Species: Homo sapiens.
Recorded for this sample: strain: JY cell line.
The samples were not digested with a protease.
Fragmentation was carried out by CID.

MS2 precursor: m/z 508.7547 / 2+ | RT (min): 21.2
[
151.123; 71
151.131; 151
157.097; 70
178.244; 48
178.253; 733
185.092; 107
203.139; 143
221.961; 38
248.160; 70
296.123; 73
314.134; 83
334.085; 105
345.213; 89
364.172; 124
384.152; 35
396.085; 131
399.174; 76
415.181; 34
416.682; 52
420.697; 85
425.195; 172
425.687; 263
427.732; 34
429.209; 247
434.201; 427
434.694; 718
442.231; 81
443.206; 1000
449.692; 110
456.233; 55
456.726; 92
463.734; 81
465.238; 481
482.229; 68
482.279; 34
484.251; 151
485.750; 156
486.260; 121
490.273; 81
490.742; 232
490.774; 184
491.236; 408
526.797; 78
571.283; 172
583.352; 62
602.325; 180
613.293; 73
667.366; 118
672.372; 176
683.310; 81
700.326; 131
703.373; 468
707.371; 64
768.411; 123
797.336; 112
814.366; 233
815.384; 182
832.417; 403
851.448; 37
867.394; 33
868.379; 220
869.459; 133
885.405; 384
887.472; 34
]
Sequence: SPETRENAL
ID confidence: very high
Modified residues: none
Chemical formula: C41H69N13O17
Calculated mass: 1015.4934 Da
Matched intensity: 55%
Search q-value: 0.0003
Protein: CCR4-NOT transcription complex subunit 9 (CNOT9, Q92600)
Location: 31-39
Annotation: 443.21 -> b8++, 434.69 -> b8-NH3++, 465.24 -> y8++, 703.37 -> y6, 434.20 -> b8-H2O++, 832.42 -> y7, 885.41 -> b8, 814.37 -> b7, 868.38 -> b8-NH3, 815.38 -> y7-NH3, 602.33 -> y5, 571.28 -> b5, 484.25 -> internal-PETR, 203.14 -> y2, 700.33 -> b6, 797.34 -> b7-NH3, 185.09 -> b2, 456.73 -> y8-NH3++, 314.13 -> b3, 399.17 -> b7-NH3++, 296.12 -> b3-H2O, 613.29 -> internal-PETRE, 157.10 -> a2, 456.23 -> y8-H2O++, 415.18 -> b4, 867.39 -> b8-H2O